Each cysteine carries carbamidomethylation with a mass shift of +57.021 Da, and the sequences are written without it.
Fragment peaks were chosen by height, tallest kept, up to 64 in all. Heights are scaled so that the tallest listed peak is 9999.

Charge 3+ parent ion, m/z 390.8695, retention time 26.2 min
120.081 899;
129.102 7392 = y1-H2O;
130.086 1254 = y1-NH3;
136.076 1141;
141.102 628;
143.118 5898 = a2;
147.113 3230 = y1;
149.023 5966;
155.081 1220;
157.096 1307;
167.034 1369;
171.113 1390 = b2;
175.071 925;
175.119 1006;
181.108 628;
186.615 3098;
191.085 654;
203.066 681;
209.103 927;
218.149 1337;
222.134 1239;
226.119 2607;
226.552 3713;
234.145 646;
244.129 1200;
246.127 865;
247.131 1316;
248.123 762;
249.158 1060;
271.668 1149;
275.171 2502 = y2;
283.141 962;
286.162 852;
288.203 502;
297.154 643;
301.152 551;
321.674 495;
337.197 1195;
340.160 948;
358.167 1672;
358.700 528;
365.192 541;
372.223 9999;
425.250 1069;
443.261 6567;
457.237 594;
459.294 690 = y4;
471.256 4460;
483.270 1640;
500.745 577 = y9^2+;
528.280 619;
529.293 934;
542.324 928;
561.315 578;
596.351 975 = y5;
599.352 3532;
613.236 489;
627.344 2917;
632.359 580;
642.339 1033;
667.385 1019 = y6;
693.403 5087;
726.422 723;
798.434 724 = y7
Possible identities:
1. AVDSMAHALQK (0.99)
Chemical formula: C49H83N15O16S
Protein's organism: Fervidobacterium pennivorans
Neutral mass: 1169.587 Da
Stretches of unproven order: A1-V2, D3-S4, A8-L9

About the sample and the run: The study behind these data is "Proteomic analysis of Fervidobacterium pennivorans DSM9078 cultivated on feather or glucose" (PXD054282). The sample was prepared from Fervidobacterium pennivorans DSM 9078. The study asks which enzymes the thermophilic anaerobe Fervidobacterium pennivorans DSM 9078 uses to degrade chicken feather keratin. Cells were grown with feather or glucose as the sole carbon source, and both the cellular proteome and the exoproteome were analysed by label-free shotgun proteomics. Sample details: strain: DSM 9078; genome: CP003260. The peptides come from proteins digested with trypsin. Instrument used: Orbitrap Exploris 480.